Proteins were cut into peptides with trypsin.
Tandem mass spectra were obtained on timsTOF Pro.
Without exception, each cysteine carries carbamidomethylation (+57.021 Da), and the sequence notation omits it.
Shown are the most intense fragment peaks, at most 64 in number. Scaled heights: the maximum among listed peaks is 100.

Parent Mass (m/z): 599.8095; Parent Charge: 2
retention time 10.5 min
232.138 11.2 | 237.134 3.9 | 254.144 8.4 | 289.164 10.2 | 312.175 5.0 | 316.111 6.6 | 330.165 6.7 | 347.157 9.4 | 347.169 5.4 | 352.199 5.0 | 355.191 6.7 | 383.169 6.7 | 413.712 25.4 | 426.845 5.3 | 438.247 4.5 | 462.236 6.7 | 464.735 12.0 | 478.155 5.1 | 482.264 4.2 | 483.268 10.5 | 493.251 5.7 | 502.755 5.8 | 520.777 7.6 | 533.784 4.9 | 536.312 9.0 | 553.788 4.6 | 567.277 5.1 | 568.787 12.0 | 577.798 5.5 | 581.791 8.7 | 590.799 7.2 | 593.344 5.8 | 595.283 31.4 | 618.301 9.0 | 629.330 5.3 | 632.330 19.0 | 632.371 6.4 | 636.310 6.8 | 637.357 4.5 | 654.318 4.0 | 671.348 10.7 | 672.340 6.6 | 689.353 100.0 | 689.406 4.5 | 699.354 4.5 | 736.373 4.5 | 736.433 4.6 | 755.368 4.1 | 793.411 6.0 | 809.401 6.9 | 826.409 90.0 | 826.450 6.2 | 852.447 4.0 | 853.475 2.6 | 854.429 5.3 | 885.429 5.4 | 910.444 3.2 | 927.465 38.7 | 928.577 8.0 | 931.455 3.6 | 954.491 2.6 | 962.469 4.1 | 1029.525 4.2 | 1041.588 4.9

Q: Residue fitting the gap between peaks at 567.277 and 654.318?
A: The interval measures 87.041 and matches serine (S), residue mass 87.032.

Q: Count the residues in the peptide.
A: Peptide length = 12 residues.

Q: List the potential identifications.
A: GTLTHGSVVDGR
Conf.: confident

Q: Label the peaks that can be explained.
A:
232.138 y2
254.144 b3-H2O
347.169 y3
355.191 b4-H2O
413.712 y8++
520.777 y10++
567.277 b6
590.799 prec-H2O++
632.330 y6
636.310 b7-H2O
654.318 b7
671.348 y7-H2O
672.340 y7-NH3
689.353 y7
809.401 y8-NH3
826.409 y8
852.447 b9
910.444 y9-NH3
927.465 y9

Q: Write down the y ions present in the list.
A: y2, y3, y6, y7, y8, y9 and y10.

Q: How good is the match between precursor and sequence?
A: Error in ppm: -4.8 (calculated m/z 599.8124).